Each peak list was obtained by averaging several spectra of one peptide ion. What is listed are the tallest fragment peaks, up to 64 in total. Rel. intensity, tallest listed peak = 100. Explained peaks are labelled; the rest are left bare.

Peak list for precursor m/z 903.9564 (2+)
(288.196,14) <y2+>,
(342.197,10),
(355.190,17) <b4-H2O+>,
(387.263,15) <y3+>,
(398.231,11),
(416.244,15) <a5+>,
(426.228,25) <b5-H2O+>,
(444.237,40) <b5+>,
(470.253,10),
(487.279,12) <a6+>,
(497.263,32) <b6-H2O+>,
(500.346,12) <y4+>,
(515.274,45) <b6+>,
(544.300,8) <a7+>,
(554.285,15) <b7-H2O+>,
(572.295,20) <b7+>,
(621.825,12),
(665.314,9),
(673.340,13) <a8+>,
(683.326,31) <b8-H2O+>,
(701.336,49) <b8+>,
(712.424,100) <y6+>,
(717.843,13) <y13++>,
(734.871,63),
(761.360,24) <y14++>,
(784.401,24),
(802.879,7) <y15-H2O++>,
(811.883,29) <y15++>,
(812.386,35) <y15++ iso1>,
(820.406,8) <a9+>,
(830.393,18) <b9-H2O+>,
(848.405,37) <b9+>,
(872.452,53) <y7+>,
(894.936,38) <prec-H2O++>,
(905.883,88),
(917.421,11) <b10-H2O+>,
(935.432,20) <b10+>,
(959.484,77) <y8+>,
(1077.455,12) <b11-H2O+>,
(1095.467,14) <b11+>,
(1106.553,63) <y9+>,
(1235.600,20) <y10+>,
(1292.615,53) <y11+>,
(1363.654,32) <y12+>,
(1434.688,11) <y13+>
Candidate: LATSAAGEFSC(+57.02)PDLVIR 99%
Modifications: carbamidomethylation on C11
Elemental formula: C78H127N21O26S
Explained intensity: 82%
Bond coverage: 13 of 16

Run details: The sample was prepared from Zea mays. Fragmentation by CID.